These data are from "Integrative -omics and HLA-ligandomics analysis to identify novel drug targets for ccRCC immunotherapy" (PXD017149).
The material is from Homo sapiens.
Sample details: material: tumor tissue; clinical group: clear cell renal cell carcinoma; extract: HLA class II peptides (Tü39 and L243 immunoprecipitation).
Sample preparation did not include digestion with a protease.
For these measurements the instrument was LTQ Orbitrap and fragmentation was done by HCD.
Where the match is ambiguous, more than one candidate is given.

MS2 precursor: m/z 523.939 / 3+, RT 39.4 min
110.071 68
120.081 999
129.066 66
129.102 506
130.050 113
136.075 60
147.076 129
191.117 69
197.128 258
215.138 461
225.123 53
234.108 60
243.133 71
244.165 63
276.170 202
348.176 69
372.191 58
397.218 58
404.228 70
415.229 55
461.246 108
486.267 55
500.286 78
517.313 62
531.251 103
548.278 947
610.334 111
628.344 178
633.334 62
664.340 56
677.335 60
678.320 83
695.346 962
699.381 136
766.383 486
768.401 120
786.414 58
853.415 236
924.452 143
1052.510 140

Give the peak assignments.
y1 +Q: 147.076
y2 +S: 234.108
y4 +RA: 461.246
y5 +S: 548.278
y6 +F: 695.346
y6 2+: 348.176
y7 +A: 766.383
y8 +S: 853.415
y9 +A: 924.452
y10 +Q: 1052.510
y12 2+ +FK: 664.340
b2 +EI: 243.133
b11 2+: 633.334
y1-H2O: 129.066
y1-NH3: 130.050
y5-NH3: 531.251
y6-H2O: 677.335
y6-NH3: 678.320
b2-H2O: 225.123
b3-H2O: 372.191
b4-H2O: 500.286
b5-H2O: 628.344
b6-H2O: 699.381
b7-H2O: 786.414
a2: 215.138
int(FK): 276.170
int(FKQ): 404.228
int(KQAS): 415.229
int(IFKQ): 517.313
imm F: 120.081

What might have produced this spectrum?
EIFKQASAFSRASQ
Probability correct: 0.99

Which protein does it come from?
Transforming growth factor-beta-induced protein ig-h3 (TGFBI, Q15582), residues 652 to 665.